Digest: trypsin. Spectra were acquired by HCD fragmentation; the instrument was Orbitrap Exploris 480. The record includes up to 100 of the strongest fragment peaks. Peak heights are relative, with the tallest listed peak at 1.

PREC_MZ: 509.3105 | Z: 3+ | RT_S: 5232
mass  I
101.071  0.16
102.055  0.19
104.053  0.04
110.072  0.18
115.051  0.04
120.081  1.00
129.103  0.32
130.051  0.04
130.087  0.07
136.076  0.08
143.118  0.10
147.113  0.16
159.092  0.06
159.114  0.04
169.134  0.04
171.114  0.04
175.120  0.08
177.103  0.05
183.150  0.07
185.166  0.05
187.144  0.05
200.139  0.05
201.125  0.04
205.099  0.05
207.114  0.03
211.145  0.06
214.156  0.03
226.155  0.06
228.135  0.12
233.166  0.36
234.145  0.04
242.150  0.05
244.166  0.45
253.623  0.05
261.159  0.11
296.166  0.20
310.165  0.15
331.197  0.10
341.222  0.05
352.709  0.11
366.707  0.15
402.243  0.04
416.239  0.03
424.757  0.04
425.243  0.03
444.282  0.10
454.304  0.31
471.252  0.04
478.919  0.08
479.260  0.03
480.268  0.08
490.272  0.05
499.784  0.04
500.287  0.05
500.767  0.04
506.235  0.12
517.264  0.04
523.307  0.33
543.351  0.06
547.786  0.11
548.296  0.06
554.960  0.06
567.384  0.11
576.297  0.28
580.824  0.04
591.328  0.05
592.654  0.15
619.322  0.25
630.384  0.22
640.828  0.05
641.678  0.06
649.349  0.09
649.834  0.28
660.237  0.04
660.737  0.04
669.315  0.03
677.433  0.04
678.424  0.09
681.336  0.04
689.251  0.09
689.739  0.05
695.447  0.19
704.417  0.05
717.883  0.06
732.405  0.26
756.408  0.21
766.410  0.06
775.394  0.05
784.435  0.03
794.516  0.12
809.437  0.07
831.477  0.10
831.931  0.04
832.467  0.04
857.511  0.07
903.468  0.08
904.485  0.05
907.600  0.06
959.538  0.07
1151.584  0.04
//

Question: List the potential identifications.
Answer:
1) PDVHGILVQLPLPK (confidence 0.99)

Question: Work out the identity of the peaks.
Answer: y2 = 244.166; y1-H2O = 129.103; y4 = 454.304; b7 = 732.405; b6 = 619.322; y6 = 695.447; immonium H = 110.072; immonium Q = 101.071; y1 = 147.113; b7^2+ = 366.707; b6^2+ = 310.165; b5 = 506.235; y7 = 794.516; y5 = 567.384; b8 = 831.477; y6-NH3 = 678.424; b9^2+ = 480.268; b9 = 959.538; y1-NH3 = 130.087; y8 = 907.600; y2-H2O = 226.155; internal LVQ = 341.222; b5^2+ = 253.623; a6 = 591.328; b8^2+ = 416.239